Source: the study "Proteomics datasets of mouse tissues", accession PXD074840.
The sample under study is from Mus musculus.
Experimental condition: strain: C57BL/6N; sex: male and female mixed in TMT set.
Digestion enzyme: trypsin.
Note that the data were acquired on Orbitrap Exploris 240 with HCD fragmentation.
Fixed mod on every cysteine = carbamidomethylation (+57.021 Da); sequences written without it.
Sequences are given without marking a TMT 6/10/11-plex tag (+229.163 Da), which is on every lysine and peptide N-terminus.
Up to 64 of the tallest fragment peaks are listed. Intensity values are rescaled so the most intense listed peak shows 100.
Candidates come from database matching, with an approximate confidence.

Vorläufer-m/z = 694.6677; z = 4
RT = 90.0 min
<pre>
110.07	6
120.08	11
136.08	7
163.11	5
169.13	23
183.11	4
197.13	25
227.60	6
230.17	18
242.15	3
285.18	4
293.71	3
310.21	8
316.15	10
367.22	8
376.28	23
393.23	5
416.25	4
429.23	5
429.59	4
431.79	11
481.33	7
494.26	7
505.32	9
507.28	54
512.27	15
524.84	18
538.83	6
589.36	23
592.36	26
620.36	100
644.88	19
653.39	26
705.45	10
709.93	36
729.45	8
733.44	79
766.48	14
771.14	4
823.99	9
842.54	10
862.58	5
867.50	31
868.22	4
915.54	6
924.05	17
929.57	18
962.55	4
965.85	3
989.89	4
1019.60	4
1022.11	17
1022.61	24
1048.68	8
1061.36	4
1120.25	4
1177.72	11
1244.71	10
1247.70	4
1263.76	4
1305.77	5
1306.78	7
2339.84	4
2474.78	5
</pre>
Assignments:
136.08	Imm-Y
169.13	int PV-CO
197.13	int PV
230.17	tag ion
242.15	int LQ
310.21	int IPV
316.15	int LSD
376.28	y1
393.23	b1
429.23	int LSDI
431.79	y3^2
481.33	y4^2
505.32	y2
507.28	b2
512.27	int PVLSD
524.84	y5^2
589.36	y6^2
592.36	a3
620.36	b3
644.88	y7-NH3^2
653.39	y7^2
705.45	a4
709.93	y8^2
733.44	b4
766.48	y9^2
823.99	y10^2
862.58	y3
867.50	y11^2
915.54	y12-NH3^2
924.05	y12^2
929.57	b6
1022.11	y14^2
1022.61	y14^2 13C
1048.68	y5
1177.72	y6
1244.71	b9
1305.77	y7
1306.78	y7 13C
Best candidate: YNIIPVLSDILQESVKEK 99%
Elemental formula: C119[13C]12H218N25[15N]3O36
Theoretical neutral mass: 2774.6402 Da
Matched intensity: 85%
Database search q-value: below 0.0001
From protein: V-type proton ATPase subunit H (Atp6v1h, Q8BVE3)
Position in protein: 263-280
Species: Mus musculus
Precursor neutral mass: 2774.642 Da